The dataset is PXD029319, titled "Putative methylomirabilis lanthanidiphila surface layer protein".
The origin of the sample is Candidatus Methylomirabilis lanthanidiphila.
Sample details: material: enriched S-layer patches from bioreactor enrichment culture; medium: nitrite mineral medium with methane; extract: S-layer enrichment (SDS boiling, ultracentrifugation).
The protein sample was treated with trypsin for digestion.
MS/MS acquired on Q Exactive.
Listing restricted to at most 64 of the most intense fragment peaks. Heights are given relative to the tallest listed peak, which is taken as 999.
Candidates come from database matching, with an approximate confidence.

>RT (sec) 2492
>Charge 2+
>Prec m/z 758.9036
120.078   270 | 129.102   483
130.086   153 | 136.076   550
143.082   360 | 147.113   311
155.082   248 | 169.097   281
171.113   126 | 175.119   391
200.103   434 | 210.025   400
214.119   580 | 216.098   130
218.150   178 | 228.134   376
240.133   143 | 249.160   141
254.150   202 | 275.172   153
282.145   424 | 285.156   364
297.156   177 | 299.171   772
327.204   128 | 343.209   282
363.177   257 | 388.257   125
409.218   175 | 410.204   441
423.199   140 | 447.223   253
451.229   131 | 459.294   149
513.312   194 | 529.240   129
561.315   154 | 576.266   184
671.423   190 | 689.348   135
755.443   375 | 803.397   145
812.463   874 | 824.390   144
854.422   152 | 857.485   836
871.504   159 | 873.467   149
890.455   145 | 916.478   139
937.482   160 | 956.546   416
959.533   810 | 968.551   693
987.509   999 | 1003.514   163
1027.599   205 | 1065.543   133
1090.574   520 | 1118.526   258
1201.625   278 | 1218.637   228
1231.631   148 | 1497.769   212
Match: QAVQMFGPAQAAVAK
Estimated probability: 99%
Mods: none; Elemental formula: C67H109N19O19S; Monoisotopic mass: 1515.7868 Da; Precursor mass error: +3.9 ppm; Intensity explained: 35%; Bonds covered: 10 of 14; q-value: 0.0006; Protein: 5,6,7,8-tetrahydromethanopterin hydro-lyase (MELA_02741, A0A564ZLY3); Species: Candidatus Methylomirabilis; Order not fixed by the main ion series: Q1-A2, P8-Q10, A12-V13
Fragment assignments: 129.102 (y1-H2O) | 130.086 (y1-NH3) | 147.113 (y1) | 200.103 (b2) | 218.150 (y2) | 282.145 (b3-NH3) | 297.156 (int PAQ) | 299.171 (b3) | 388.257 (y4) | 409.218 (b4-H2O) | 410.204 (b4-NH3) | 459.294 (y5) | 755.443 (y8) | 812.463 (y9) | 959.533 (y10) | 1090.574 (y11) | 1218.637 (y12)